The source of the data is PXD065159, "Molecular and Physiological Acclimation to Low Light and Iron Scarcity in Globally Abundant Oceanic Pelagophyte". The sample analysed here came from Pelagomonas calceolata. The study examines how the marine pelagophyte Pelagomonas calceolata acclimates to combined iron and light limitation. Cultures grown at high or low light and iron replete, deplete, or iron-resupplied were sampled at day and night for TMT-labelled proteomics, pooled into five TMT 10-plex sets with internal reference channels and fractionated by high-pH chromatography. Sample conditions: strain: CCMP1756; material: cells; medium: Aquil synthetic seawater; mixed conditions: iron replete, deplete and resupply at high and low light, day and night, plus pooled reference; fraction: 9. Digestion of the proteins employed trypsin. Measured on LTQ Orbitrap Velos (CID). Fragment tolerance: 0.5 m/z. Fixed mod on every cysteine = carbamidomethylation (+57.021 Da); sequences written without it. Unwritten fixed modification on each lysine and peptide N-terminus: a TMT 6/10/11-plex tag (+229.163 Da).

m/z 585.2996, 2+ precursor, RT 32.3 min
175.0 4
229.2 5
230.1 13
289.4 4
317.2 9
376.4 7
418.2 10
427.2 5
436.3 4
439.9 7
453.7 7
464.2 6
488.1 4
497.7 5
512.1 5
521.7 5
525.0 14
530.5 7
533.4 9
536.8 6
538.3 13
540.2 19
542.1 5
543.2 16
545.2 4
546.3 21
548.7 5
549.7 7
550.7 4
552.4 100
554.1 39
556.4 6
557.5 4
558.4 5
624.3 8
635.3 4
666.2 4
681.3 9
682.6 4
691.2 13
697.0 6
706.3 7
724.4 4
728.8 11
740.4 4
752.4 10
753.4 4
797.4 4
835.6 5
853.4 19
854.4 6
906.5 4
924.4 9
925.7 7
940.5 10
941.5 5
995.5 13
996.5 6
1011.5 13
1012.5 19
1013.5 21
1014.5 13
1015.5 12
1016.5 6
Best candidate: SFCGATAAR
Probability: 99%
PTMs: only the fixed ones; Formula: C46[13C]4H81N14[15N]O15S; Theoretical neutral mass: 1168.5862 Da; Protein match: Class I SAM-dependent methyltransferase (PECAL_6P05470, A0A8J2SWP1); Species: Pelagomonas calceolata; Stretches of unproven order: S1-F2, T6-A7
Matched peaks: 546.3 -> y6, 853.4 -> y8 or b6, 995.5 -> b8, 752.4 -> b5, 418.2 -> y4, 924.4 -> b7, 317.2 -> y3 or b1, 681.3 -> b4, 624.3 -> b3, 706.3 -> y7, 996.5 -> b8 isotope, 464.2 -> b2, 436.3 -> a2, 906.5 -> b7-H2O, 175.0 -> y1, 753.4 -> b5 isotope